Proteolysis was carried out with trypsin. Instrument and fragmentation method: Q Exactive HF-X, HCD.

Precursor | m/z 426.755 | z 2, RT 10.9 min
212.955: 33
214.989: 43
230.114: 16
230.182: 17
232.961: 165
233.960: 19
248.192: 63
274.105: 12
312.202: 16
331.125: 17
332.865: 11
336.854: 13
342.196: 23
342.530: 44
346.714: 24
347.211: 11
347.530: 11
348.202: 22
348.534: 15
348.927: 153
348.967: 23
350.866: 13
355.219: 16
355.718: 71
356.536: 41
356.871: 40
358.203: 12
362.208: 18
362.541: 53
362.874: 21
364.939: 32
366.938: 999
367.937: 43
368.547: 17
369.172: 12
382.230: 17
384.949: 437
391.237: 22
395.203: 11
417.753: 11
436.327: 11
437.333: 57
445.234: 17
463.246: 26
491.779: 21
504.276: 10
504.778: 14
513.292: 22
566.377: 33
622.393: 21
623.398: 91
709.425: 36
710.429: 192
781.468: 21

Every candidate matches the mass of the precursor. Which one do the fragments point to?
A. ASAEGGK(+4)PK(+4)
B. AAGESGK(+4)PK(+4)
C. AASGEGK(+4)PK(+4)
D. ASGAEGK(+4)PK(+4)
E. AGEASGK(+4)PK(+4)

C (AASGEGK(+4)PK(+4)).

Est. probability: 0.99
Matched peaks:
230.11 b3
230.18 y2-H2O
248.19 y2
274.11 int. SGE
312.20 y6(2+)
331.13 int. SGEG
346.71 y7-H2O(2+)
355.72 y7(2+)
382.23 y8-H2O(2+)
391.24 y8(2+)
417.75 parent-H2O(2+)
437.33 y4
566.38 y5
623.40 y6
710.43 y7
781.47 y8